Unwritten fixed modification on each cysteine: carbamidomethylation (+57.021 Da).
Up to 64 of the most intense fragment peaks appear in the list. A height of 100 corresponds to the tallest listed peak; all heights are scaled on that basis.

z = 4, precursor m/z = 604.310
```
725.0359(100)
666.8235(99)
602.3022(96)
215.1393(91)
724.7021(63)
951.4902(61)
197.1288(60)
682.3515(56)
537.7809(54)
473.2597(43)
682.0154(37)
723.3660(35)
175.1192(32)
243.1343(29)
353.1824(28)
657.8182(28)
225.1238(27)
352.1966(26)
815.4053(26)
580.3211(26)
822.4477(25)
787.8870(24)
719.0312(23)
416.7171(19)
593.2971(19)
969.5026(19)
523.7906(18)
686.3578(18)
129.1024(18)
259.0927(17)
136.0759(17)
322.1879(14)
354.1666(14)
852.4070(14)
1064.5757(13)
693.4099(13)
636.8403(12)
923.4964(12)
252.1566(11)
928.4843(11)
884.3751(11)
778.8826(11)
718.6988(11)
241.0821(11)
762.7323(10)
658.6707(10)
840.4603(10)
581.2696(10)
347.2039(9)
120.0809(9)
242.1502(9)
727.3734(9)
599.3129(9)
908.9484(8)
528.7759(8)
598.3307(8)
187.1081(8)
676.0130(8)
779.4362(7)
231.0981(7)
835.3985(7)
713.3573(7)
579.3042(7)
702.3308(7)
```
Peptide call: ELQARIEELEEELEAERTAR
Estimated confidence: possible
Other contenders: ELQARIEELEEEIEAERATR [unlikely]
Observed mass: 2413.211 Da
Assignments for the first candidate:
y1: 175.12
y3: 347.20
y4++: 252.16
y6++: 352.20
y7++: 416.72
y8++: 473.26
y9++: 537.78
y10++: 602.30
y11++: 666.82
y12++: 723.37
y13++: 787.89
y14++: 852.41
y15++: 908.95
y17+++: 682.02
y18+++: 724.70
b2: 243.13
b5: 598.33
b7: 840.46
b8: 969.50
y6-NH3: 686.36
y7-NH3: 815.41
y8-NH3: 928.48
y9-H2O++: 528.78
y10-H2O++: 593.30
y11-H2O++: 657.82
y13-H2O++: 778.88
b2-H2O: 225.12
b3-H2O: 353.18
b3-NH3: 354.17
b5-H2O: 580.32
b6-H2O: 693.41
b7-H2O: 822.45
b8-H2O: 951.49
b9-H2O: 1064.58
a2: 215.14
int EE-CO: 231.10
int EE-H2O: 241.08
int LQ: 242.15
int EE: 259.09
y17+++ 13C: 682.35
y18+++ 13C: 725.04

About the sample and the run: The sample analysed here came from Homo sapiens. Sample details: clinical group: histologically normal; time: fetal; material: heart; extract: basic reversed-phase peptide fractionation; method: basic reversed-phase fractionation, LTQ Orbitrap Elite; fraction: 08. Protein digestion was performed with trypsin. Peptide fragmentation: HCD.